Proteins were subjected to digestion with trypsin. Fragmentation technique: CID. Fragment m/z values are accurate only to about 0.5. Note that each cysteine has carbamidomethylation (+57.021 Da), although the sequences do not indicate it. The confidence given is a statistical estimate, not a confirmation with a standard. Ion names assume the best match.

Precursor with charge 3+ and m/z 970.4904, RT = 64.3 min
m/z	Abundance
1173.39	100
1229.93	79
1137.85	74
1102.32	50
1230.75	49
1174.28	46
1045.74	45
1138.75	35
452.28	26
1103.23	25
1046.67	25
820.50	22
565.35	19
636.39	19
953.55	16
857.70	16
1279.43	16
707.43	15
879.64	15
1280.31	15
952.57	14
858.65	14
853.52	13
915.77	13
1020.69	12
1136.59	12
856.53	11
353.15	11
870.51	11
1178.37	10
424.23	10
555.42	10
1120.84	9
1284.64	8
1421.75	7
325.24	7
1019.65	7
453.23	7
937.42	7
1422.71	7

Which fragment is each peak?
b4+ at 353.15 | a5+ at 424.23 | b5+ at 452.28 | b5+ 13C at 453.23 | y5+ at 555.42 | b6+ at 565.35 | b7+ at 636.39 | b8+ at 707.43 | b9+ at 820.50 | y8-NH3+ or y23+++ at 853.52 | b24+++ at 856.53 | y8+ at 870.51 | y16++ at 915.77 | b19++ at 1020.69 | y18++ at 1045.74 | y19++ at 1102.32 | b21++ at 1120.84 | y10+ at 1136.59 | y20++ at 1137.85 | y21++ at 1173.39 | b22++ at 1178.37 | y22++ at 1229.93 | y23++ at 1279.43 | y12+ at 1421.75 | y12+ 13C at 1422.71

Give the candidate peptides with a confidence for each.
(pyro)-QAGLVLAALMEDGHVWVHEAEDVLAPR, probability 99%